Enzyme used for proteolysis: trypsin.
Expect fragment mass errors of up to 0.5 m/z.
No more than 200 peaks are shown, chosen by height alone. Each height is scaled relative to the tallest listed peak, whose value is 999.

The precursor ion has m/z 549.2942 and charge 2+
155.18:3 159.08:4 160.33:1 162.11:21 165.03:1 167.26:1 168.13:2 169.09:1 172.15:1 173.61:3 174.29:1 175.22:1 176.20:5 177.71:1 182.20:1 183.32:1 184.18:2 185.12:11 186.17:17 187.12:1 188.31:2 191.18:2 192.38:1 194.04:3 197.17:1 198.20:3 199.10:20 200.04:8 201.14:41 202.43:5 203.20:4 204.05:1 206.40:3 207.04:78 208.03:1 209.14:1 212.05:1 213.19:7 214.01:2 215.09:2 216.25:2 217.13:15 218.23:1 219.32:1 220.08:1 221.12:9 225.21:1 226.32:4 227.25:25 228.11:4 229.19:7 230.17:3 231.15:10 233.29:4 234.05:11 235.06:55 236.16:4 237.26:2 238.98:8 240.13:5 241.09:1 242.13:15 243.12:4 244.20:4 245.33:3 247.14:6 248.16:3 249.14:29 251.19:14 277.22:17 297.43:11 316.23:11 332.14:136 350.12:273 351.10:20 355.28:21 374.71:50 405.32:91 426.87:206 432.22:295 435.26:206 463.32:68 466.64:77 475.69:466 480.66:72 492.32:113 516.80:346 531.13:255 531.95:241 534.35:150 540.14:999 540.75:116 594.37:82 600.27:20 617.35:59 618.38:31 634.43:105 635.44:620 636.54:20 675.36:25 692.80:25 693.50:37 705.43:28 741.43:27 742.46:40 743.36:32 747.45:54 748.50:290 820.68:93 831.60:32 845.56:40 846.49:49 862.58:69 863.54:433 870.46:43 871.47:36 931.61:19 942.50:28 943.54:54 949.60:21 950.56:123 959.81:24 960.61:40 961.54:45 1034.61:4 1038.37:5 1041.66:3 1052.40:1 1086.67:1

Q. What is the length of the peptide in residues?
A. The peptide has 9 residues.

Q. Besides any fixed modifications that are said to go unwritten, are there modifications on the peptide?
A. Yes, the following: a heavy SILAC label on K8 and a heavy SILAC label on K9.

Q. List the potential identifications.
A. {"FSDITENK[+8.0142]K[+8.0142]": 0.99}

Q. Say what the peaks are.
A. 405.32 y3, 534.35 y4, 635.44 y5, 748.50 y6, 863.54 y7, 432.22 y7++, 950.56 y8, 475.69 y8++, 235.06 b2, 350.12 b3, 463.32 b4, 943.54 b8, 617.35 y5-H2O, 845.56 y7-H2O, 846.49 y7-NH3, 332.14 b3-H2O, 675.36 b6-H2O, 435.26 a4, 540.14 prec-H2O++, 351.10 b3 13C, 636.54 y5 13C

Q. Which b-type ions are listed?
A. b2, b3, b4 and b8.

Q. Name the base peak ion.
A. The m/z 540.14 peak is prec-H2O++, meaning the whole peptide after loss of water.